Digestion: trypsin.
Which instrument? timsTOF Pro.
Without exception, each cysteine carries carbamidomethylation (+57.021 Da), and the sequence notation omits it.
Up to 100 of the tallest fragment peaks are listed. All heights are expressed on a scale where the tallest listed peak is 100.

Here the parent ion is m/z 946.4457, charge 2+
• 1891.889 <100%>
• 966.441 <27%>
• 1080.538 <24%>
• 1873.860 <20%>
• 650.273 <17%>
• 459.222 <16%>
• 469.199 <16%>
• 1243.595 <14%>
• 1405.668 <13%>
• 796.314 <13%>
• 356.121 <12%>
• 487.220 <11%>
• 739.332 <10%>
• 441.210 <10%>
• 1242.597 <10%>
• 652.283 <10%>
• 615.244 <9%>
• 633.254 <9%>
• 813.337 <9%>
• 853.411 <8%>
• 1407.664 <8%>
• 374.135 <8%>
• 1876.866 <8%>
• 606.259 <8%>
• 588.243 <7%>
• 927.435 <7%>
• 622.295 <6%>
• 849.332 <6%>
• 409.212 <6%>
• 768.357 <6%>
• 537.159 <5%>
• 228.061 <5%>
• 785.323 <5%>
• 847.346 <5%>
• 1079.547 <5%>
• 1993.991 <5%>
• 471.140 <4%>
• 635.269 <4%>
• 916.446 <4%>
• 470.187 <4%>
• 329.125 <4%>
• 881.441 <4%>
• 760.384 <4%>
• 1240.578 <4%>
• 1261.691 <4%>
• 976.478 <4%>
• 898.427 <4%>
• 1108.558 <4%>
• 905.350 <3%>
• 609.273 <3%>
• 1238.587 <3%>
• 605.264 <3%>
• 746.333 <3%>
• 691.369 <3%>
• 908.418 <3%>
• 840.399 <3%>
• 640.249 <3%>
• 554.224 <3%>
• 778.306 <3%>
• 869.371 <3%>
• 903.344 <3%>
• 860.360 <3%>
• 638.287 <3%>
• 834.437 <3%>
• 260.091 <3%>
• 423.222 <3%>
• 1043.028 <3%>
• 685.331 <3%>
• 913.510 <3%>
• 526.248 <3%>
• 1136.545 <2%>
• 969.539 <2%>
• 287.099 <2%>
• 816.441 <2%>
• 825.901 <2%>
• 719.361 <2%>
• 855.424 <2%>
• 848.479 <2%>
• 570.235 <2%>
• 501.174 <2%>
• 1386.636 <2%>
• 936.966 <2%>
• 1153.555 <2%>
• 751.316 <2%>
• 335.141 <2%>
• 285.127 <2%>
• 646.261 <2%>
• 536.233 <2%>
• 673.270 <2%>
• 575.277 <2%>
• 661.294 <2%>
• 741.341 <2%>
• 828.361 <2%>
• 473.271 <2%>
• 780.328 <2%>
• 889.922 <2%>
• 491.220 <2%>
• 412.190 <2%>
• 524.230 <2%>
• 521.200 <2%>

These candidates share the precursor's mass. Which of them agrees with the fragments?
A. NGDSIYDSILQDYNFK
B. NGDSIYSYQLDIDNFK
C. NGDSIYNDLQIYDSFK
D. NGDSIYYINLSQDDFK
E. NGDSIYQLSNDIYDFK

D, which is NGDSIYYINLSQDDFK. For the b and y ions, the match counts are 6 for A, 6 for B, 6 for C, 15 for D and 7 for E.

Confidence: firm
Marked peaks: 409.212 y3+, 524.230 y4+, 652.283 y5+, 739.332 y6+, 966.441 y8+, 1079.547 y9+, 1242.597 y10+, 1405.668 y11+, 287.099 b3+, 374.135 b4+, 487.220 b5+, 650.273 b6+, 813.337 b7+, 1153.555 b10+, 1240.578 b11+, 635.269 y5-NH3+, 356.121 b4-H2O+, 469.199 b5-H2O+, 470.187 b5-NH3+, 633.254 b6-NH3+, 796.314 b7-NH3+, 908.418 b8-H2O+, 1136.545 b10-NH3+, 459.222 a5+, 1243.595 y10+ M+1